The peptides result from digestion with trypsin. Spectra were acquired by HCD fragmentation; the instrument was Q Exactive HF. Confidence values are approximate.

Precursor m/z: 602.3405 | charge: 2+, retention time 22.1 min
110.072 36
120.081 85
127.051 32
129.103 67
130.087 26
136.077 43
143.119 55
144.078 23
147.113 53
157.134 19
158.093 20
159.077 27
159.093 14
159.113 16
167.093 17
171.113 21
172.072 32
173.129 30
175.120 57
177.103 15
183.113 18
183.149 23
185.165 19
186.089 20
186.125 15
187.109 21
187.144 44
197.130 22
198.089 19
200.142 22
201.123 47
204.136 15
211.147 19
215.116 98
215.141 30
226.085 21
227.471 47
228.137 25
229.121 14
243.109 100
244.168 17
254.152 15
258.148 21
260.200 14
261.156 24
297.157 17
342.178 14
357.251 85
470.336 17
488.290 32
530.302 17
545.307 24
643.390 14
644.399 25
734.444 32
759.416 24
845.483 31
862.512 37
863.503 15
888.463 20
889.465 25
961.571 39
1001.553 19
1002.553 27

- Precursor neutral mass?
  In daltons, 1202.666, from (m/z − 1.00728) × 2.

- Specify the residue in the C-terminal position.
  It is lysine (K).

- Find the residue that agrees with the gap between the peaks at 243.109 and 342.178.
  Gap 99.069: valine (V), residue mass 99.068.

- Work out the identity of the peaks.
    147.113 y1+
  260.200 y2+
  357.251 y3+
  470.336 y4+
  734.444 y6+
  862.512 y7+
  961.571 y8+
  172.072 b1+
  243.109 b2+
  342.178 b3+
  129.103 y1-H2O+
  130.087 y1-NH3+
  845.483 y7-NH3+
  226.085 b2-NH3+
  144.078 a1+
  215.116 a2+
  136.077 Y immonium

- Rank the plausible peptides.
  [Carbamidomethyl]-NAVQYTLPIK [85%]

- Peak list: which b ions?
  b1, b2 and b3.

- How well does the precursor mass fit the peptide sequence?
  The error is +0.4 ppm, given a calculated m/z of 602.3402.

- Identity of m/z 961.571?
  That peak, m/z 961.571, is y8+: the last 8 residues (VQYTLPIK), charge 1+.

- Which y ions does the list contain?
  y1, y2, y3, y4, y6, y7 and y8.